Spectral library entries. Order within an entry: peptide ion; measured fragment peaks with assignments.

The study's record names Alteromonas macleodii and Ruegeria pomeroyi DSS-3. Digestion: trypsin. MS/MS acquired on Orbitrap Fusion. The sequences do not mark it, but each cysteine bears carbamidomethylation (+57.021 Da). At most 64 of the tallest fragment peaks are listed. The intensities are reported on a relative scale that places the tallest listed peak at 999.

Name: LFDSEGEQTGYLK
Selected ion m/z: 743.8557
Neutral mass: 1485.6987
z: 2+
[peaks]
175.119:23
185.055:22 internal DS-18
187.071:33 internal EG
189.086:24 internal SE-28
199.071:25 internal SE-18
203.065:64 internal DS
213.087:27
217.079:47 internal SE
217.098:21
219.148:37
221.092:20 internal GY
233.164:999 a2
235.108:48 internal FD-28
242.186:23 y2-18
258.107:19 internal EQ
260.197:136 y2
261.159:288 b2
263.102:129 internal FD
274.103:20 internal SEG
312.155:21
314.097:72
315.131:36 internal GEQ
317.185:19
322.139:63 internal TGY
332.118:52
350.134:60 internal FDS
371.226:31
376.185:169 b3
405.176:24
423.259:71 y3
433.170:51
435.222:32 a4
445.204:33 b4-18
461.166:40
463.220:28 b4
479.178:23 internal FDSE
480.281:221 y4
484.313:26
518.168:26
574.248:20 b5-18
581.329:211 y5
636.258:33
646.233:20
691.378:31 y6-18
692.361:71 y6-17
709.386:122 y6
747.281:21
786.290:20
838.430:76 y7
877.437:24 y8-18
878.419:29 y8-17
895.449:508 y8
949.339:24
967.359:29
1006.480:43 y9-18
1024.493:143 y9
1093.521:25 y10-18
1094.504:25 y10-17
1111.523:330 y10
1191.514:21
1208.538:88 y11-18
1226.551:676 y11
1355.607:22 y12-18
1373.618:105 y12
//
Posterior probability: 99%

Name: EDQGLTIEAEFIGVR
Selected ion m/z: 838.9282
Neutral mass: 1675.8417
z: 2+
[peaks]
171.113:80 internal GL
175.119:193 y1
185.128:48
186.087:93 internal QG
187.072:66
187.144:83 internal LT-28
199.071:59
215.138:80 internal LT
223.108:84
227.066:152 b2-18
243.134:53 internal IE
244.093:139 internal DQ
245.077:52 b2
254.150:67 internal GLT-18
272.161:47 internal GLT
283.104:75
284.088:53
299.172:84 internal QGL
300.127:69
301.113:68 internal DQG
327.129:46
329.109:73
331.208:194 y3
355.124:309 b3-18
365.182:68
373.134:46 b3
373.172:46
383.193:75
412.146:360 b4-18
413.144:53
414.705:101
430.157:116 b4
432.218:78
444.292:73 y4
480.209:56
497.235:52
498.220:53
515.246:81
525.230:82 b5-18
563.258:60
581.264:59
591.360:212 y5
598.292:75
608.267:92
609.260:61
617.288:150
626.276:122 b6-18
720.404:108 y6
721.393:50
731.348:103
791.441:373 y7
828.403:478
902.469:69 y8-18
920.482:724 y8
929.452:117
1000.491:62
1033.568:524 y9
1113.579:65
1116.591:46
1134.614:999 y10
1170.539:101
1192.515:64
1247.701:136 y11
1304.720:271 y12
//
Posterior probability: 99%

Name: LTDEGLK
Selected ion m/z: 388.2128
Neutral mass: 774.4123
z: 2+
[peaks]
152.107:115
157.134:76
158.091:46
159.059:44
169.134:113
171.113:156 internal GL
175.119:226
185.038:37
187.072:49 internal EG
187.144:281 a2
189.086:28 internal TD-28
197.128:42 b2-18
199.071:44 internal TD-18
203.048:76
203.121:87
215.114:30
215.139:109 b2
217.082:161 internal TD
217.137:31
227.066:28 internal DE-18
231.043:58
231.116:33
245.077:117 internal DE
257.132:33
260.197:86 y2
274.187:27
286.151:59
302.098:305 internal DEG
302.150:59
303.179:49
304.161:85
317.218:323 y3
346.124:27 internal TDE
357.189:31
374.214:248
383.213:38
385.135:47
403.146:176 internal TDEG
413.131:53
415.183:32 internal DEGL
417.246:118
428.251:136 y4-18
446.261:419 y4
473.283:195
488.235:99 a5
498.221:42 b5-18
512.259:38
516.230:46 b5
528.278:43
531.288:50
544.258:27 y5-17
546.289:114
561.288:494 y5
579.290:27
590.306:27
604.323:222
609.264:44
623.290:28
626.291:27
644.325:61 y6-18
661.331:36
662.334:999 y6
672.319:93
675.360:109
//
Posterior probability: 99%

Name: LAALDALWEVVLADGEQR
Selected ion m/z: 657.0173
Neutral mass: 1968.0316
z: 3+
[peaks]
157.133:250 a2
159.078:22 internal DA-28
159.091:300 immonium W
171.148:26 internal VV-28
175.119:210 y1
183.113:40
185.128:394 b2
185.164:67 internal VL-28
187.071:70 internal DA
187.086:55
199.144:60 internal VV
201.123:60 internal LD-28
213.159:66 internal VL
229.118:58 internal LD
242.150:64
244.092:25 internal ADG
246.156:141
256.165:188 b3
286.150:77 y2-17
299.101:25
300.152:166 internal ALD
303.176:299 y2
316.128:115 internal WE
371.193:110 internal AALD
415.196:62 y3-17
427.742:24
429.215:39 internal LWE
442.229:108
466.265:23 b5-18
484.275:125 b5
486.226:23
489.241:742 y4
500.249:27 internal ALWE
510.293:44
527.320:21 a6
537.303:22 b6-18
555.312:230 b6
579.282:22
587.244:43 y5-17
597.358:23
599.317:49
604.267:582 y5
604.363:23
615.275:25
668.398:159 b7
675.304:999 y6
732.319:55
741.389:72
783.434:36
788.388:773 y7
797.443:26
854.478:106 b8
863.370:79
870.427:83 y8-17
887.457:412 y8
898.466:54
969.513:26
970.501:40
983.520:207 b9
986.525:147 y9
1082.582:95 b10
1115.565:80 y10
1301.643:24 y11
1302.665:53
//
Posterior probability: 99%